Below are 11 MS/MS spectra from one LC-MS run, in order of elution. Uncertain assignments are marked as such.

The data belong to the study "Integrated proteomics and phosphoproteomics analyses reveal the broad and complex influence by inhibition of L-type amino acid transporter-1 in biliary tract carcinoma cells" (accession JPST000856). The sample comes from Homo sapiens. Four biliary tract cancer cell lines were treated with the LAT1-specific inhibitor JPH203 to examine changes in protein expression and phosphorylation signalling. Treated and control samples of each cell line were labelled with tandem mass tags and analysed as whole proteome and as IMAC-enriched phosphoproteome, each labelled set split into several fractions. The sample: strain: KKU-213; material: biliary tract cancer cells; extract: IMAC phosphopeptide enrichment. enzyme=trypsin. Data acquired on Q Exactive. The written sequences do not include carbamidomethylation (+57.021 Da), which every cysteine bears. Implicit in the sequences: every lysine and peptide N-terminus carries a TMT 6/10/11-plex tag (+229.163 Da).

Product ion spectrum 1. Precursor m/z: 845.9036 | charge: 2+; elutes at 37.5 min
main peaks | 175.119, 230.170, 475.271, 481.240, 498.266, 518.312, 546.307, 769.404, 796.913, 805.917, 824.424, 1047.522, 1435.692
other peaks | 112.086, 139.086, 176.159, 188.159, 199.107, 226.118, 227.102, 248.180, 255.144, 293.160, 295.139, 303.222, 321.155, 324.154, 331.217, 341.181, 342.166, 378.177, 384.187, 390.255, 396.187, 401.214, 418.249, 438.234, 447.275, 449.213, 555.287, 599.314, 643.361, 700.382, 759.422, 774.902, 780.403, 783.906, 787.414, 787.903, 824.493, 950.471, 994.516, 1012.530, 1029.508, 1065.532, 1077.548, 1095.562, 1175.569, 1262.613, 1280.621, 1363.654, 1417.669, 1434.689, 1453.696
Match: TSGAPGS[+79.9663]PQTPPER (98%)
Precursor mass error: +0.0 ppm | Neutral mass: 1689.793 Da
Peak annotations: 112.086 [Imm-R-NH3], 175.119 [y1], 199.107 [internal-TP], 226.118 [internal-PQ], 227.102 [internal-PE], 230.170 [tag ion], 303.222 [a1], 324.154 [internal-PPE], 331.217 [b1], 384.187 [y3-NH3], 390.255 [a2], 401.214 [y3], 418.249 [b2], 447.275 [a3], 475.271 [b3], 481.240 [y4-NH3], 498.266 [y4], 518.312 [a4], 546.307 [b4], 599.314 [y5], 643.361 [b5], 700.382 [b6], 769.404 [b7-H3PO4], 796.913 [precursor-H3PO4²⁺], 824.424 [y7], 950.471 [y9-H3PO4], 994.516 [b9-H3PO4], 1047.522 [y10-H3PO4], 1095.562 [b10-H3PO4], 1175.569 [y12-H3PO4], 1262.613 [y13-H3PO4]

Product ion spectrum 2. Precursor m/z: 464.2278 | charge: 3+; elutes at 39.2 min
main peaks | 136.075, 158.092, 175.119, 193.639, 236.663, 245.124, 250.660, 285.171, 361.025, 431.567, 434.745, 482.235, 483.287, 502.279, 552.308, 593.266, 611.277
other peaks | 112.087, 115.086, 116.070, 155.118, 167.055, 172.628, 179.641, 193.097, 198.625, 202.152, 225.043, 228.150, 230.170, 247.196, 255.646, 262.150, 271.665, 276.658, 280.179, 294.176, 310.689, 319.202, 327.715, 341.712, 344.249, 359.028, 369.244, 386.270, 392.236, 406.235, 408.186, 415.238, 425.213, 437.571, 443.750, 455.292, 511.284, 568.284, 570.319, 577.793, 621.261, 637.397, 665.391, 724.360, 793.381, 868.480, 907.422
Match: RNS[+79.9663]LEGYSR (99%)
Precursor mass error: +0.8 ppm | Neutral mass: 1389.662 Da
Peak annotations: 112.087 [Imm-R-NH3], 136.075 [Imm-Y], 158.092 [y1-NH3], 175.119 [y1], 193.639 [b1²⁺], 230.170 [tag ion], 245.124 [y2-NH3], 250.660 [b2²⁺], 262.150 [y2], 285.171 [b3-H3PO4²⁺], 341.712 [b4-H3PO4²⁺], 386.270 [b1], 406.235 [b5-H3PO4²⁺], 408.186 [y3-NH3], 425.213 [y3], 431.567 [precursor-H3PO4³⁺], 434.745 [b6-H3PO4²⁺], 482.235 [y4], 483.287 [b2-NH3], 593.266 [y5-H2O], 611.277 [y5], 724.360 [y6], 793.381 [y7-H3PO4], 868.480 [b6-H3PO4], 907.422 [y8-H3PO4]

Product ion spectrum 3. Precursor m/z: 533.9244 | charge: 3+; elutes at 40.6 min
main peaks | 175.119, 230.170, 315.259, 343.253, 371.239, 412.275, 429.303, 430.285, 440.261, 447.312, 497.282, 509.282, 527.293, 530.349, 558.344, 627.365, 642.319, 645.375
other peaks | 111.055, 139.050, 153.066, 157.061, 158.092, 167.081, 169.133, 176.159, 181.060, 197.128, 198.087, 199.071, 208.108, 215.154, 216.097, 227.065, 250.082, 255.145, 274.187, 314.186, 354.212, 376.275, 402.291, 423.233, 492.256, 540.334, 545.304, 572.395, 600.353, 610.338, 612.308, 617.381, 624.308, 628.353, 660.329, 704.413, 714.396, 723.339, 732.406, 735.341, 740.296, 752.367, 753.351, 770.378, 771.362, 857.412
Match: LSQSSQDSS[+79.9663]PVR (95%)
Precursor mass error: +0.6 ppm | Neutral mass: 1598.751 Da
Peak annotations: 158.092 [y1-NH3], 169.133 [internal-PV-CO], 175.119 [y1], 197.128 [internal-PV], 198.087 [internal-SQ-H2O], 216.097 [internal-SQ], 230.170 [tag ion], 274.187 [y2], 315.259 [a1], 343.253 [b1], 354.212 [y3-NH3], 371.239 [y3], 402.291 [a2], 412.275 [b2-H2O], 430.285 [b2], 440.261 [y4-H3PO4], 527.293 [y5-H3PO4], 530.349 [a3], 540.334 [b3-H2O], 558.344 [b3], 617.381 [a4], 627.365 [b4-H2O], 628.353 [b4-NH3], 642.319 [y6-H3PO4], 645.375 [b4], 704.413 [a5], 714.396 [b5-H2O], 732.406 [b5], 740.296 [y6], 770.378 [y7-H3PO4], 857.412 [y8-H3PO4]

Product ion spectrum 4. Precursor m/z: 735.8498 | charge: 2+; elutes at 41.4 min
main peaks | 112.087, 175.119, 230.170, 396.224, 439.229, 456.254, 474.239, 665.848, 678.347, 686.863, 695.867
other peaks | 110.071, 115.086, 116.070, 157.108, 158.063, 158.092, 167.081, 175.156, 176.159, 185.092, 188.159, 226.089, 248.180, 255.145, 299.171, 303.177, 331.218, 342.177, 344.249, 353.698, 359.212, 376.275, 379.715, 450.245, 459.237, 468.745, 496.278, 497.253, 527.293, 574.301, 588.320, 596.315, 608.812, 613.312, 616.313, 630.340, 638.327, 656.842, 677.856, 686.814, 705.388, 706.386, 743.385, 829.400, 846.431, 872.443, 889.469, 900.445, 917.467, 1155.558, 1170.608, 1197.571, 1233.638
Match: EDRFS[+79.9663]APPSR (99%)
Precursor mass error: -1.1 ppm | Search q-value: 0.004 | Neutral mass: 1469.685 Da
Peak annotations: 112.087 [Imm-R-NH3], 157.108 [y1-H2O], 158.092 [y1-NH3], 175.119 [y1], 230.170 [tag ion], 255.145 [y5-H2O²⁺], 331.218 [a1], 342.177 [y3-NH3], 359.212 [b1], 439.229 [y4-NH3], 450.245 [y8-H3PO4²⁺], 456.254 [y4], 459.237 [b6-H3PO4²⁺], 474.239 [b2], 527.293 [y5], 596.315 [y6-H3PO4], 613.312 [b3-NH3], 630.340 [b3], 686.863 [precursor-H3PO4²⁺], 743.385 [y7-H3PO4], 846.431 [b5-H3PO4], 917.467 [b6-H3PO4]

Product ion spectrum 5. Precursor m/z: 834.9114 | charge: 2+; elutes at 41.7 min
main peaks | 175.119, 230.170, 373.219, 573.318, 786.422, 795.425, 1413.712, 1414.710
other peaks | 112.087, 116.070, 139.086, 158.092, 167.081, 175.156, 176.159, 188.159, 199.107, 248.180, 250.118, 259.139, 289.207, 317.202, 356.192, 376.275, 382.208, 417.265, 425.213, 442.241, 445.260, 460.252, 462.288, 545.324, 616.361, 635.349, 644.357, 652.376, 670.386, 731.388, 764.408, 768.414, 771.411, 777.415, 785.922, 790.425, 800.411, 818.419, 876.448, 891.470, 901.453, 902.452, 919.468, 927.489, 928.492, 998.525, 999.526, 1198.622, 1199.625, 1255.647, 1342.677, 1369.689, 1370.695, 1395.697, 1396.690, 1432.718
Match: SGAQASSTPLS[+79.9663]PTR (85%) or SGAQASST[+79.9663]PLSPTR (15%)
Same sequence; the site is what is uncertain.
Precursor mass error: -0.0 ppm | Neutral mass: 1667.808 Da
Peak annotations (best match): 112.087 [Imm-R-NH3], 158.092 [y1-NH3], 175.119 [y1], 230.170 [tag ion], 259.139 [y2-NH3], 289.207 [a1], 317.202 [b1], 356.192 [y3-NH3], 373.219 [y3], 417.265 [a3], 442.241 [y4-H3PO4], 445.260 [b3], 545.324 [a4], 573.318 [b4], 616.361 [a5], 644.357 [b5], 652.376 [y6-H3PO4], 731.388 [b6], 785.922 [precursor-H3PO4²⁺], 790.425 [a7], 800.411 [b7-H2O], 818.419 [b7], 891.470 [a8], 901.453 [b8-H2O], 919.468 [b8], 927.489 [y9-H3PO4], 928.492 [y9-H3PO4 iso1], 1198.622 [b11-H3PO4], 1199.625 [b11-H3PO4 iso1]

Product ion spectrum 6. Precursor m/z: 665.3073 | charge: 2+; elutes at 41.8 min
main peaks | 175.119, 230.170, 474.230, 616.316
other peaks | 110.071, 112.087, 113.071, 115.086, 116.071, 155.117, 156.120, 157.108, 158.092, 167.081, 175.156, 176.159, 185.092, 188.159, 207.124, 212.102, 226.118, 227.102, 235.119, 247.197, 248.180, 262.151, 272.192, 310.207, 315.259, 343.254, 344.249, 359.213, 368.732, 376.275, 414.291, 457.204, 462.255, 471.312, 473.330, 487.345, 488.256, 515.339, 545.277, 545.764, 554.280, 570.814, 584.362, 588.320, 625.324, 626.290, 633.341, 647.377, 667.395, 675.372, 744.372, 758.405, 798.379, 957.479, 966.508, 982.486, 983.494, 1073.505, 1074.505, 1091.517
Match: LATCT[+79.9663]PSDR (99%)
Precursor mass error: +0.1 ppm | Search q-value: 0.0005 | Neutral mass: 1328.600 Da
Peak annotations: 112.087 [Imm-R-NH3], 157.108 [y1-H2O], 158.092 [y1-NH3], 175.119 [y1], 230.170 [tag ion], 315.259 [a1], 343.254 [b1], 414.291 [b2], 457.204 [y4-NH3], 474.230 [y4], 487.345 [a3], 515.339 [b3], 616.316 [precursor-H3PO4²⁺], 647.377 [a4], 675.372 [b4], 758.405 [b5-H3PO4]

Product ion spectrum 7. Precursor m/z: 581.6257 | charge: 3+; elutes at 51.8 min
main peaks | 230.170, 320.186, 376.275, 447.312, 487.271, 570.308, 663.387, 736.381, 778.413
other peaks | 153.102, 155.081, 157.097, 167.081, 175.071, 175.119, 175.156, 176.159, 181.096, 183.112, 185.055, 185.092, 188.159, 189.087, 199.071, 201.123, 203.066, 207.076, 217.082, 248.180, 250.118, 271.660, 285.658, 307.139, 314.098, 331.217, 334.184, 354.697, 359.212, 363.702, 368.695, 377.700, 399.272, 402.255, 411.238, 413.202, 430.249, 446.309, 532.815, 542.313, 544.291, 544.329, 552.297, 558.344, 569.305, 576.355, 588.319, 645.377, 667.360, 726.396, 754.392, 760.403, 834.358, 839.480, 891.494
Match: EAGT[+79.9663]PSLDSEAK (95%)
Precursor mass error: +0.7 ppm | Neutral mass: 1741.855 Da
Peak annotations: 157.097 [internal-PS-CO], 167.081 [internal-PS-H2O], 175.071 [internal-DS-CO], 183.112 [internal-SL-H2O], 185.055 [internal-DS-H2O], 185.092 [internal-PS], 189.087 [internal-SE-CO], 199.071 [internal-SE-H2O], 201.123 [internal-SL], 203.066 [internal-DS], 217.082 [internal-SE], 230.170 [tag ion], 331.217 [a1], 359.212 [b1], 376.275 [y1], 402.255 [a2], 413.202 [internal-PSLD], 430.249 [b2], 447.312 [y2], 487.271 [b3], 558.344 [y3-H2O], 570.308 [b4-H3PO4], 576.355 [y3], 645.377 [y4-H2O], 663.387 [y4], 667.360 [b5-H3PO4], 754.392 [b6-H3PO4], 760.403 [y5-H2O], 778.413 [y5], 834.358 [b6-H2O], 891.494 [y6]

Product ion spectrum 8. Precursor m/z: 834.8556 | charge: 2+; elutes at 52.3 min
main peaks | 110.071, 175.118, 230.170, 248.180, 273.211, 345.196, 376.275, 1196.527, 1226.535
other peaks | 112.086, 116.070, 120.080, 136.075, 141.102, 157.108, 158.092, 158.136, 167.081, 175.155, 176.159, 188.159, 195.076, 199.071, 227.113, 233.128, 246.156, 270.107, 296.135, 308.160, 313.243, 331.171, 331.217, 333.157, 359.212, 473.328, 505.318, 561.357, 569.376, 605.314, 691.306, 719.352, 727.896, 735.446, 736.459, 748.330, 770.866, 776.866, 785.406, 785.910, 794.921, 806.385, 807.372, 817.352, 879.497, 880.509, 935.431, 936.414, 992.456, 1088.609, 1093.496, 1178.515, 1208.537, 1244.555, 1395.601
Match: DPYGGSEGTFSS[+79.9663]R (60%) or DPYGGSEGTFS[+79.9663]SR (35%)
Same sequence; the site is what is uncertain.
Neutral mass: 1667.697 Da
Peak annotations (best match): 112.086 [Imm-R-NH3], 120.080 [Imm-F], 136.075 [Imm-Y], 157.108 [y1-H2O], 158.092 [y1-NH3], 175.118 [y1], 230.170 [tag ion], 331.171 [y3-H3PO4], 345.196 [b1], 605.314 [b3], 719.352 [b5], 806.385 [b6], 935.431 [b7], 992.456 [b8], 1093.496 [b9], 1226.535 [y12-H3PO4]

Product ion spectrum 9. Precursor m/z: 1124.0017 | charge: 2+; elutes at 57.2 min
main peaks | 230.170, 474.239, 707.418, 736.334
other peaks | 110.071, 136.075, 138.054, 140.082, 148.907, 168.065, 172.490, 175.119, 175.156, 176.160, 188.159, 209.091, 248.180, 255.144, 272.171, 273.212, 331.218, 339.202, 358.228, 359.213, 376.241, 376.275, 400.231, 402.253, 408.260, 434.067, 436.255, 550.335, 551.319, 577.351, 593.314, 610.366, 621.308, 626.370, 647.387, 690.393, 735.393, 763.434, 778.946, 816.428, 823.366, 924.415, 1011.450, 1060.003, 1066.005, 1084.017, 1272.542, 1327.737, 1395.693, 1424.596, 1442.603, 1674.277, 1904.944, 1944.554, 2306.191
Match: EDFDSTSSSSST[+79.9663]PPLQPR (75%) or EDFDSTSSSSS[+79.9663]TPPLQPR (15%)
Same sequence; the site is what is uncertain.
Neutral mass: 2245.989 Da
Peak annotations (best match): 175.119 [y1], 230.170 [tag ion], 255.144 [y2-NH3], 272.171 [y2], 331.218 [a1], 339.202 [internal-PLQ], 359.213 [b1], 400.231 [y3], 436.255 [internal-PPLQ], 474.239 [b2], 593.314 [a3], 610.366 [y5], 621.308 [b3], 690.393 [y6-NH3], 707.418 [y6], 736.334 [b4], 823.366 [b5], 924.415 [b6], 1011.450 [b7], 1272.542 [b10], 1442.603 [b12-H3PO4]

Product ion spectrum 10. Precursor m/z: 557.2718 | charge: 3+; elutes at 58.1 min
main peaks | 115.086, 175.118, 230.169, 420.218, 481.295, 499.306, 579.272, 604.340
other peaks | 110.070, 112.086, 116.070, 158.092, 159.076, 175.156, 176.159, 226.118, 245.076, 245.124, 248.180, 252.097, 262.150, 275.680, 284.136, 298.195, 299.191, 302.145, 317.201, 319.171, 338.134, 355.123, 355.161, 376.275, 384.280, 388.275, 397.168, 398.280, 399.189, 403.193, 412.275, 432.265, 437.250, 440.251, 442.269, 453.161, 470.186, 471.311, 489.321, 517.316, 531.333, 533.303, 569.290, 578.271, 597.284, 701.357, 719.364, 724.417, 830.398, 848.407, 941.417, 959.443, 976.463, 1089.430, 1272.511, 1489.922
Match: S[+79.9663]LSPQEDALTGSR (90%) or SLS[+79.9663]PQEDALTGSR (10%)
Same sequence; the site is what is uncertain.
Precursor mass error: +0.8 ppm | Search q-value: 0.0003 | Neutral mass: 1668.794 Da
Peak annotations (best match): 112.086 [Imm-R-NH3], 158.092 [y1-NH3], 159.076 [internal-TG], 175.118 [y1], 226.118 [internal-PQ], 230.169 [tag ion], 245.076 [internal-ED], 245.124 [y2-NH3], 262.150 [y2], 302.145 [y3-NH3], 319.171 [y3], 355.161 [internal-PQE], 397.168 [b1], 403.193 [y4-NH3], 412.275 [b2-H3PO4], 420.218 [y4], 470.186 [internal-PQED], 499.306 [b3-H3PO4], 533.303 [y5], 569.290 [a3], 579.272 [b3-H2O], 597.284 [b3], 604.340 [y6], 701.357 [y7-H2O], 719.364 [y7], 724.417 [b5-H3PO4], 830.398 [y8-H2O], 848.407 [y8], 959.443 [y9-NH3], 976.463 [y9]

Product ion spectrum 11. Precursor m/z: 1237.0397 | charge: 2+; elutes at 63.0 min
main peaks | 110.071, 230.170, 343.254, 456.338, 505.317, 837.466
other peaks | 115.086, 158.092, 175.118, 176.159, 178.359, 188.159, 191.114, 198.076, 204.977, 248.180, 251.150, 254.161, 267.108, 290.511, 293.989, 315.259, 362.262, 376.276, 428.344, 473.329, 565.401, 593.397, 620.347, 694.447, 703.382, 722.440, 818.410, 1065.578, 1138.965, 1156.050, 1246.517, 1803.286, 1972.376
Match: LLHEDLDES[+79.9663]DDDM[+15.9949]DEK (99%)
Precursor mass error: -0.3 ppm | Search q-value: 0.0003 | Neutral mass: 2472.065 Da
Peak annotations: 110.071 [Imm-H], 230.170 [tag ion], 251.150 [internal-LH], 267.108 [internal-HE], 315.259 [a1], 343.254 [b1], 376.276 [y1], 428.344 [a2], 456.338 [b2], 505.317 [y2], 565.401 [a3], 593.397 [b3], 620.347 [y3], 694.447 [a4], 703.382 [y4-CH4SO], 722.440 [b4], 818.410 [y5-CH4SO], 837.466 [b5], 1065.578 [b7]